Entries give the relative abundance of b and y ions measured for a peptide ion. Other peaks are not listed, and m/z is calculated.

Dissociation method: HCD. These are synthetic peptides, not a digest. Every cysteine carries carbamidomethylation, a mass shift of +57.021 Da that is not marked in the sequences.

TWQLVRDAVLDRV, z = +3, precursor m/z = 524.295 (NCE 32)
118.086 = 20 y(1)
274.187 = 60 y(2)
288.134 = 150 b(2)
389.214 = 20 y(3)
416.193 = 10 b(3)
472.270 = 40 y(8)++
502.298 = 70 y(4)
521.804 = 70 y(9)++
578.346 = 260 y(10)++
601.367 = 30 y(5)
642.375 = 999 y(11)++
672.404 = 30 y(6)
735.415 = 120 y(12)++
787.431 = 20 y(7)

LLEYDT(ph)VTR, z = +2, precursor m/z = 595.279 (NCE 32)
175.119 = 200 y(1)
227.175 = 999 b(2)
276.167 = 350 y(2)
356.218 = 170 b(3)
375.235 = 250 y(3)
417.673 = 60 y(6)++
538.737 = 30 y(8)++
556.249 = 80 y(4)
671.276 = 190 y(5)
834.339 = 649 y(6)
963.382 = 709 y(7)
1076.466 = 200 y(8)

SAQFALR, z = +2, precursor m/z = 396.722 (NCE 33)
159.076 = 380 b(2)
175.119 = 739 y(1)
287.135 = 54 b(3)
288.203 = 217 y(2)
359.240 = 554 y(3)
506.309 = 999 y(4)
634.367 = 706 y(5)
705.404 = 54 y(6)

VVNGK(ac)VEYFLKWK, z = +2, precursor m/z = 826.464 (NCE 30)
147.113 = 140 y(1)
199.144 = 340 b(2)
313.187 = 190 b(3)
333.192 = 529 y(2)
370.208 = 50 b(4)
461.287 = 310 y(3)
540.314 = 150 b(5)
574.371 = 160 y(4)
639.382 = 50 b(6)
641.863 = 70 y(9)++
670.374 = 240 y(10)++
721.440 = 210 y(5)
727.396 = 999 y(11)++
768.425 = 170 b(7)
776.930 = 230 y(12)++
884.503 = 330 y(6)
1013.545 = 739 y(7)
1112.614 = 819 y(8)
1282.719 = 130 y(9)
1339.741 = 330 y(10)
1453.784 = 470 y(11)

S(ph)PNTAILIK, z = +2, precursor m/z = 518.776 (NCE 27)
147.113 = 400 y(1)
260.197 = 170 y(2)
265.058 = 80 b(2)
373.281 = 180 y(3)
435.276 = 559 y(8)++
486.365 = 100 y(4)
557.402 = 190 y(5)
658.450 = 999 y(6)
772.493 = 360 y(7)
869.545 = 80 y(8)

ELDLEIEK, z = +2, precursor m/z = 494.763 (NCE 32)
147.113 = 300 y(1)
243.134 = 250 b(2)
276.155 = 350 y(2)
316.187 = 30 y(5)++
358.161 = 320 b(3)
389.239 = 410 y(3)
471.245 = 100 b(4)
518.282 = 689 y(4)
600.288 = 30 b(5)
631.366 = 410 y(5)
746.393 = 999 y(6)
859.477 = 50 y(7)

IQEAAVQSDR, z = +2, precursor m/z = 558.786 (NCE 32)
175.119 = 160 y(1)
242.150 = 350 b(2)
302.656 = 10 y(5)++
371.193 = 80 b(3)
377.178 = 60 y(3)
442.230 = 30 b(4)
502.244 = 30 y(9)++
505.237 = 180 y(4)
604.305 = 170 y(5)
675.342 = 250 y(6)
746.379 = 350 y(7)
875.422 = 999 y(8)
1003.480 = 90 y(9)

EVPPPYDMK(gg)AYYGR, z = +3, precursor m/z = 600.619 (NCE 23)
175.119 = 12 y(1)
229.118 = 119 b(2)
232.140 = 24 y(2)
395.204 = 48 y(3)
436.225 = 24 y(6)++
501.745 = 36 y(7)++
558.267 = 95 y(4)
559.258 = 24 y(8)++
629.304 = 143 y(5)
689.316 = 95 y(10)++
737.843 = 333 y(11)++
786.369 = 999 y(12)++
871.442 = 12 y(6)

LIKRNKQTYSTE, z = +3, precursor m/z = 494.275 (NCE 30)
148.060 = 999 y(1)
227.175 = 100 b(2)
249.108 = 370 y(2)
491.811 = 100 b(8)++
573.343 = 460 b(9)++
616.859 = 759 b(10)++
627.826 = 240 y(10)++
667.383 = 809 b(11)++
881.568 = 100 b(7)